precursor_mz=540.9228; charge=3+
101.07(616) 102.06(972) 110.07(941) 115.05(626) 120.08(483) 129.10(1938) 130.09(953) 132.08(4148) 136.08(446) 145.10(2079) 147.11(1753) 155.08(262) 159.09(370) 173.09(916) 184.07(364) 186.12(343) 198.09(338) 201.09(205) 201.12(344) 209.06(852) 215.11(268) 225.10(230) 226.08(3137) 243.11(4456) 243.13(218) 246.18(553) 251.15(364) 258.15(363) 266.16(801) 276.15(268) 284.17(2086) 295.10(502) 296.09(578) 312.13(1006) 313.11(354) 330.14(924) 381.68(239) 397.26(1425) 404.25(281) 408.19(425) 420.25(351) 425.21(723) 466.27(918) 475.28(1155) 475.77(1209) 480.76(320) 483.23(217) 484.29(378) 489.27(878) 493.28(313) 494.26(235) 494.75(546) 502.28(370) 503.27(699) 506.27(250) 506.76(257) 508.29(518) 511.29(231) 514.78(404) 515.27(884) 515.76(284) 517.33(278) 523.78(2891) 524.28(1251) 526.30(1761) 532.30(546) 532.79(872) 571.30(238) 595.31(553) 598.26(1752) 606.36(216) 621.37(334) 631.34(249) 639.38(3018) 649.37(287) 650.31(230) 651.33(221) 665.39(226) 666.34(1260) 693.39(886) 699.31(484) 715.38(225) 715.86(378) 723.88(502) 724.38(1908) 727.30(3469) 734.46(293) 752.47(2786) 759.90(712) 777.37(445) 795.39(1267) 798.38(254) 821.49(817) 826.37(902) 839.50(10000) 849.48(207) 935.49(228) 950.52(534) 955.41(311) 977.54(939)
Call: RYYDEVEAEGYVK
Certainty: very strong, 99%
Mods: none
Precursor mass error: -0.1 ppm
Bond coverage: 9 of 12
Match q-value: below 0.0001
Source protein: Ubiquitin carboxyl-terminal hydrolase 11 (USP11, P51784)
Position in protein: 754-766
Observed mass: 1619.747 Da
Residues whose order the peaks leave open: R1-Y3, G10-Y11
Peak annotations: {"Imm-E": 102.06, "y1-H2O": 129.10, "y1-NH3": 130.09, "Imm-Y": 136.08, "y1": 147.11, "y2": 246.18, "y4": 466.27, "b3": 483.23, "y5": 595.31, "b4": 598.26, "y6": 666.34, "a5": 699.31, "b5": 727.30, "y7-H2O": 777.37, "y7": 795.39, "a6": 798.38, "b6": 826.37, "b7": 955.41}

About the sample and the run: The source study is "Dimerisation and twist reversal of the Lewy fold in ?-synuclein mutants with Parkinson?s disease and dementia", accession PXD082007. Organism: Homo sapiens. Sarkosyl-insoluble pellets dissolved in hexafluoroisopropanol, dried, reduced/alkylated in urea, digested with Lys-C then trypsin, desalted on C18/Poros R3 stage tips; label-free LC-MS/MS on Q Exactive Plus Orbitrap. The sample: material: brain; extract: sarkosyl-insoluble fraction; clinical group: Parkinson's disease; method: label-free LC-MS/MS, Q Exactive Plus. The digesting enzyme was trypsin. Fragmentation: HCD.